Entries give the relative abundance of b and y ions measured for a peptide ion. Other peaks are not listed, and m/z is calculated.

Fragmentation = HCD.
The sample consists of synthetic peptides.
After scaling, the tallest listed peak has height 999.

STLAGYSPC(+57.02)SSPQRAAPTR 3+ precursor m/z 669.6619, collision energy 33
(175.119,70) [y1]  (189.087,100) [b2]  (302.171,70) [b3]  (373.219,50) [y3]  (430.230,20) [b5]
(448.757,20) [y8^2]  (492.273,20) [y9^2]  (515.294,20) [y5]  (535.789,20) [y10^2]  (615.804,40) [y11^2]
(664.330,440) [y12^2]  (707.846,450) [y13^2]  (789.378,250) [y14^2]  (817.883,999) [b16^2]  (853.407,809) [y16^2]
(909.949,180) [y17^2]

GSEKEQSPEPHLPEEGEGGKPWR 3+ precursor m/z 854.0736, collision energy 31
(175.119,50) [y1]  (402.198,30) [b4]  (458.251,80) [y3]  (531.241,110) [b5]  (572.773,30) [y10^2]
(603.773,360) [b11^2]  (621.299,220) [y11^2]  (659.299,80) [b6]  (660.315,140) [b12^2]  (677.841,70) [y12^2]
(700.389,80) [y6]  (746.332,110) [b7]  (794.897,220) [y14^2]  (886.453,110) [y8]  (907.945,80) [y16^2]
(951.461,90) [y17^2]  (972.427,140) [b9]  (1015.496,140) [y9]  (1080.011,80) [y19^2]  (1144.538,100) [y10]
(1241.591,999) [y11]  (1319.623,50) [b12]  (1354.675,100) [y12]

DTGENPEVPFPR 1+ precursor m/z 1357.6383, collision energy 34
(175.119,60) [y1]  (217.082,20) [b2]  (272.172,230) [y2]  (403.146,40) [b4]  (516.293,619) [y4]
(517.189,190) [b5]  (614.242,30) [b6]  (615.361,969) [y5]  (743.284,170) [b7]  (841.457,410) [y7]
(842.353,210) [b8]  (955.500,569) [y8]  (1086.474,30) [b10]  (1141.564,70) [y10]  (1242.611,999) [y11]

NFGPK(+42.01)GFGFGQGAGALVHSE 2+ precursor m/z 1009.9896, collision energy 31
(235.092,20) [y2]  (262.119,310) [b2]  (319.140,170) [b3]  (372.151,999) [y3]  (416.193,40) [b4]
(471.220,240) [y4]  (584.304,240) [y5]  (586.298,170) [b5]  (643.320,40) [b6]  (655.341,120) [y6]
(712.362,320) [y7]  (783.400,140) [y8]  (790.388,80) [b7]  (840.421,559) [y9]  (850.923,500) [y17^2]
(879.434,440) [y18^2]  (952.968,70) [y19^2]  (968.480,70) [y10]  (1025.501,599) [y11]  (1172.569,240) [y12]
(1229.591,919) [y13]  (1376.659,290) [y14]  (1433.681,849) [y15]  (1603.786,90) [y16]  (1700.839,90) [y17]
(1757.861,80) [y18]

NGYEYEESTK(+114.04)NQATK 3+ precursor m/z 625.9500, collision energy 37
(147.113,719) [y1]  (172.072,589) [b2]  (248.160,589) [y2]  (319.198,480) [y3]  (335.135,420) [b3]
(447.256,310) [y4]  (452.746,170) [y7^2]  (464.178,120) [b4]  (561.299,999) [y5]  (706.836,100) [y11^2]
(803.437,559) [y6]  (904.485,340) [y7]  (991.517,959) [y8]  (1120.559,669) [y9]  (1249.602,310) [y10]

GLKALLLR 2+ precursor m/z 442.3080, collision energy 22
(171.113,60) [b2]  (175.119,80) [y1]  (288.203,70) [y2]  (299.208,50) [b3]  (357.255,929) [y6^2]
(370.245,200) [b4]  (401.287,140) [y3]  (413.797,50) [y7^2]  (483.329,80) [b5]  (514.371,400) [y4]
(585.408,999) [y5]  (596.413,50) [b6]  (709.497,60) [b7]  (713.503,300) [y6]

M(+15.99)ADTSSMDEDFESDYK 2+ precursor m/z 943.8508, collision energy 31
(147.113,100) [y1]  (219.080,999) [b2]  (310.176,559) [y2]  (334.107,689) [b3]  (435.154,330) [b4]
(512.235,769) [y4]  (641.278,330) [y5]  (788.346,509) [y6]  (903.373,549) [y7]  (1032.416,360) [y8]
(1147.443,639) [y9]  (1278.483,589) [y10]  (1365.515,559) [y11]  (1452.547,370) [y12]

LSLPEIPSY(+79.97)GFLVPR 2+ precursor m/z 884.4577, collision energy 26
(201.123,20) [b2]  (272.172,120) [y2]  (371.240,40) [y3]  (540.303,90) [b5]  (558.268,90) [y9^2]
(614.810,60) [y10^2]  (653.387,80) [b6]  (688.414,20) [y6]  (727.858,979) [y12^2]  (784.400,150) [y13^2]
(1018.476,20) [y8]  (1115.529,999) [y9]  (1228.613,100) [y10]  (1357.655,10) [y11]  (1454.708,120) [y12]

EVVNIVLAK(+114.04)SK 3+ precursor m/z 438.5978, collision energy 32
(147.113,100) [y1]  (229.118,110) [b2]  (234.145,120) [y2]  (328.187,70) [b3]  (330.706,20) [y5^2]
(442.230,290) [b4]  (476.283,350) [y3]  (547.320,579) [y4]  (555.314,240) [b5]  (654.382,20) [b6]
(660.404,999) [y5]  (759.472,200) [y6]  (872.556,40) [y7]

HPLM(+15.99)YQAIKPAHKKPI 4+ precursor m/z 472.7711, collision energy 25
(229.155,294) [y2]  (235.119,137) [b2]  (248.123,157) [b4^2]  (311.705,39) [y5^2]  (329.655,59) [b5^2]
(344.562,39) [y9^3]  (348.203,157) [b3]  (357.250,59) [y3]  (368.241,59) [y10^3]  (393.684,137) [b6^2]
(395.750,98) [y7^2]  (410.928,20) [y11^3]  (429.202,39) [b7^2]  (459.798,176) [y8^2]  (465.282,78) [y12^3]
(485.345,78) [y4]  (495.238,490) [b4]  (514.294,20) [y13^3]  (516.340,255) [y9^2]  (551.858,999) [y10^2]
(551.988,78) [y14^3]  (553.977,78) [b14^3]  (584.339,725) [y15^3]  (586.328,39) [b15^3]  (615.888,137) [y11^2]
(633.837,20) [b11^2]  (658.302,137) [b5]  (697.419,98) [y12^2]  (770.937,20) [y13^2]  (786.360,39) [b6]
(790.493,118) [y7]

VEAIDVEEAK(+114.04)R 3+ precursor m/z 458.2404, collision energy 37
(175.119,999) [y1]  (229.118,839) [b2]  (300.155,619) [b3]  (417.257,270) [y2]  (488.294,529) [y3]
(528.266,170) [b5]  (617.337,869) [y4]  (746.379,639) [y5]  (845.448,240) [y6]  (960.474,440) [y7]
(1073.559,50) [y8]

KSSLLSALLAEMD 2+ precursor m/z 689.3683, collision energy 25
(134.045,90) [y1]  (265.085,909) [y2]  (394.128,190) [y3]  (400.747,30) [b8^2]  (416.250,50) [b4]
(457.289,130) [b9^2]  (465.165,180) [y4]  (492.808,320) [b10^2]  (529.334,190) [b5]  (557.329,749) [b11^2]
(578.249,140) [y5]  (616.366,70) [b6]  (622.850,150) [b12^2]  (687.404,110) [b7]  (691.333,70) [y6]
(762.370,30) [y7]  (800.488,270) [b8]  (849.402,60) [y8]  (913.572,420) [b9]  (962.486,20) [y9]
(984.609,390) [b10]  (1113.651,999) [b11]